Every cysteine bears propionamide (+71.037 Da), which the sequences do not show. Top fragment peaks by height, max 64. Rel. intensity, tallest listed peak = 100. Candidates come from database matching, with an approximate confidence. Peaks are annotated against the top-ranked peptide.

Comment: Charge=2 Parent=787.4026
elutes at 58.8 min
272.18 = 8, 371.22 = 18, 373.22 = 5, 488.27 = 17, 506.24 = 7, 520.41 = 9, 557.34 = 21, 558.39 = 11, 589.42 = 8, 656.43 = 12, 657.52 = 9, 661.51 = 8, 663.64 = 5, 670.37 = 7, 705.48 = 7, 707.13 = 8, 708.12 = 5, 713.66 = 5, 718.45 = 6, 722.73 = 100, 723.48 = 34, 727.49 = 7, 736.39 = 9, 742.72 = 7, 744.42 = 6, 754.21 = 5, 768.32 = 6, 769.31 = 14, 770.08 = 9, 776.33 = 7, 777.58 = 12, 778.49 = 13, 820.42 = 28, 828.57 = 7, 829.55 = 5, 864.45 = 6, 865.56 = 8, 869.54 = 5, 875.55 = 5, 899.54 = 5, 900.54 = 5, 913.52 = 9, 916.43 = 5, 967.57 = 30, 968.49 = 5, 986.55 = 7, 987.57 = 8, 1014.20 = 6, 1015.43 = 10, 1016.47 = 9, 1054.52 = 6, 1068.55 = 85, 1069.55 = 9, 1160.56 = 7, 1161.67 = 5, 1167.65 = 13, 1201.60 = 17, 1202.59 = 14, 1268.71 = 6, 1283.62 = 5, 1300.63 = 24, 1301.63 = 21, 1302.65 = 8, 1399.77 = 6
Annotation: 373.22 = y3 | 520.41 = y4 | 705.48 = y6 | 820.42 = y7 | 967.57 = y8 | 1068.55 = y9 | 1167.65 = y10 | 1268.71 = y11 | 670.37 = y12++ | 506.24 = b5 | 869.54 = b8 | 1054.52 = b10 | 1201.60 = b11 | 1300.63 = b12 | 1399.77 = b13 | 661.51 = y12-H2O++ | 488.27 = b5-H2O | 589.42 = b6-H2O | 736.39 = b7-H2O | 1283.62 = b12-NH3 | 778.49 = precursor-H2O++ | 968.49 = y8 isotope | 1069.55 = y9 isotope | 1202.59 = b11 isotope | 1301.63 = b12 isotope
Peptide call: AYATVTFDNAFVVR
Estimated confidence: 99%
Mods: none; Formula: C73H108N18O21; Calculated monoisotopic mass: 1572.7936 Da; Mass error: -1.9 ppm; Matched intensity: 46%; Bond coverage: 11 of 13; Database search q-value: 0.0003; Order not shown by the fragments: A1-Y2, N9-A10

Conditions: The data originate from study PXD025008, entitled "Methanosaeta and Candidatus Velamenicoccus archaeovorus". Experimental condition: run type: fraction series; organism: Methanosaeta and Candidatus Velamenicoccus archaeovorus (enrichment culture); material: cells; medium: methanogenic medium with limonene as carbon source; extract: 10 000 S pellet (10kS cells); fraction: gel slice 10. Digestion enzyme: trypsin. Fragmentation by CID; spectra measured on LTQ Orbitrap Velos. Fragments were measured at unit resolution, so match them within 0.5 m/z.